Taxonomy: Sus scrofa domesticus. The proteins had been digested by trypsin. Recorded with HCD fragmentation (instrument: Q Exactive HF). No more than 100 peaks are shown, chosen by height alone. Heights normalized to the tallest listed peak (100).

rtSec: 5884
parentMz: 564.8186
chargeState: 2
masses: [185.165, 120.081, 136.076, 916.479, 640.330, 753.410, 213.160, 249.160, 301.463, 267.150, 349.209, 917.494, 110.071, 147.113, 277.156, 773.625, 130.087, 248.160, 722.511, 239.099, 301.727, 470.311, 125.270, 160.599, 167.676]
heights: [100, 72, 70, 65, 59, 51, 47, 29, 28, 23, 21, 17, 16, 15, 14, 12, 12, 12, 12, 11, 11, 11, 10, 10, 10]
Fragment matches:
120.081,imm. F
130.087,y1-NH3
136.076,imm. Y
147.113,y1
185.165,a2
213.160,b2
248.160,y2
277.156,y5++
349.209,y3
640.330,y6
753.410,y7
916.479,y8
Possible peptides:
1. VLYLSGFTTK | confident, 99%
Elemental formula: C54H85N11O15
Theoretical neutral mass: 1127.6227 Da
Backbone bonds with an ion: 7 of 9
Residues whose order the peaks leave open: V1-L2, G6-F7